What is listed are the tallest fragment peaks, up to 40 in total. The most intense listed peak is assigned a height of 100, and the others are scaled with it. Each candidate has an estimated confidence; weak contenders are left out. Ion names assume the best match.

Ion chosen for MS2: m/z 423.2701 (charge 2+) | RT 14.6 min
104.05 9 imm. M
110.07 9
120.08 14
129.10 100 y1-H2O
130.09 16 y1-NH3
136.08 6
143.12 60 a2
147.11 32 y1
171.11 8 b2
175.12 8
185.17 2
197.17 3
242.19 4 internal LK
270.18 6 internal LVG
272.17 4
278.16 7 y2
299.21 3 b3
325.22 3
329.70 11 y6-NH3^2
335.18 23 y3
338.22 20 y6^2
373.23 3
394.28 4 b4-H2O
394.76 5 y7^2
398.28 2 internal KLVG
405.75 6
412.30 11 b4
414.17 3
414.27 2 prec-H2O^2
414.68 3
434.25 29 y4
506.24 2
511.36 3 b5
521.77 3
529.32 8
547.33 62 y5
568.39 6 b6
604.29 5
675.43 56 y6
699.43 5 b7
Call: GLKLVGMK
Reliability: firm
Modified residues: none; Chemical formula: C38H72N10O9S; Calculated monoisotopic mass: 844.5204 Da; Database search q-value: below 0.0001; Protein's organism: Acididesulfobacillus acetoxydans; Measured neutral mass: 844.526 Da

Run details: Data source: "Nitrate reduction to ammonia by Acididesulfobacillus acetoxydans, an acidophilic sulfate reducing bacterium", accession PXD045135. The sample was taken from Acididesulfobacillus acetoxydans. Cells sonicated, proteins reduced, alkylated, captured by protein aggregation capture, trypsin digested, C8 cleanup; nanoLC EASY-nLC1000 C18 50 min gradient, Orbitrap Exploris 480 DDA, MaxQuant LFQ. The protease here was trypsin. MS instrument: Orbitrap Exploris 480 | fragmentation: HCD.